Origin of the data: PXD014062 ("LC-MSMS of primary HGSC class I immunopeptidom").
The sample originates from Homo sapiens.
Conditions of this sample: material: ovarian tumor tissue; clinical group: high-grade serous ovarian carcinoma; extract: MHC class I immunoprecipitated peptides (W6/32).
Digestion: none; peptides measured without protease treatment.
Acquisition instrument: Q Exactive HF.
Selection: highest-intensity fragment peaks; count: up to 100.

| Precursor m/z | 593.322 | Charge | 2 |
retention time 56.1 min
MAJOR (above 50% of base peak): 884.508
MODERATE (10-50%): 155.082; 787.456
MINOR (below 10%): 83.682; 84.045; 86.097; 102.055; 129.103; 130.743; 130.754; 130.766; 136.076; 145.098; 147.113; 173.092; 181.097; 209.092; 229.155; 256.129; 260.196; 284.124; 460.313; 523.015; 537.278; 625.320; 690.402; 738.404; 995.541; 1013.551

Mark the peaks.
147.113 = y1, 260.196 = y2, 460.313 = y4, 690.402 = y6, 787.456 = y7, 884.508 = y8, 1013.551 = y9, 173.092 = b2, 129.103 = y1-H2O, 995.541 = y9-H2O, 155.082 = b2-H2O, 284.124 = b3-H2O, 145.098 = a2, 625.320 = int(PPTESL), 84.045 = imm(E-H2O), 86.097 = imm(L/I), 102.055 = imm(E)

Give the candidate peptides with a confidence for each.
1) ATEPPTESLLK, probability 99%

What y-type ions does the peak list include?
y1, y2, y4, y6, y7, y8 and y9.